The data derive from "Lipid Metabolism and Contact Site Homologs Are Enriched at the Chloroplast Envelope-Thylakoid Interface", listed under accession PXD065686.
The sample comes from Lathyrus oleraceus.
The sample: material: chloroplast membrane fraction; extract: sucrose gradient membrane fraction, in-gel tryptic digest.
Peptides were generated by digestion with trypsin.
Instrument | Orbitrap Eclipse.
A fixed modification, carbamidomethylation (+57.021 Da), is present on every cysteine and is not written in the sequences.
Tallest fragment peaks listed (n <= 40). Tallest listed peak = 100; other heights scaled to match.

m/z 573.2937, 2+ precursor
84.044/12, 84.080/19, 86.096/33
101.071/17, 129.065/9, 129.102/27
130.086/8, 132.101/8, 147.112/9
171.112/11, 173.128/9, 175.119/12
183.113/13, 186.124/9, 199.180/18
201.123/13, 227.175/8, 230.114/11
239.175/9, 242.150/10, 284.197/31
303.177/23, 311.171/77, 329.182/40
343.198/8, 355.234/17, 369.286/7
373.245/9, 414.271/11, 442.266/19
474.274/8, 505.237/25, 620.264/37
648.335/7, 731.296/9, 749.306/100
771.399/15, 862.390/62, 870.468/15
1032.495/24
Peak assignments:
y7 749.306
y8 862.390
y6 620.264
imm(L/I) 86.096
b3 284.197
y5 505.237
y10 1032.495
y3 303.177
int. LI-28 199.180
int. GA-28 101.071
imm(E-18) 84.044
y1 175.119
b2 171.112
y7-18 731.296
int. GA 129.065
int. LI 227.175
Assignment: LGLIEDSDGAR (confident)
Mods: none | Theoretical neutral mass: 1144.5724 Da | Error: +0.4 ppm | Matched intensity: 53% | Cleavages seen: 8 of 10 | Protein's organism: Pisum sativum | Neutral mass: 1144.573 Da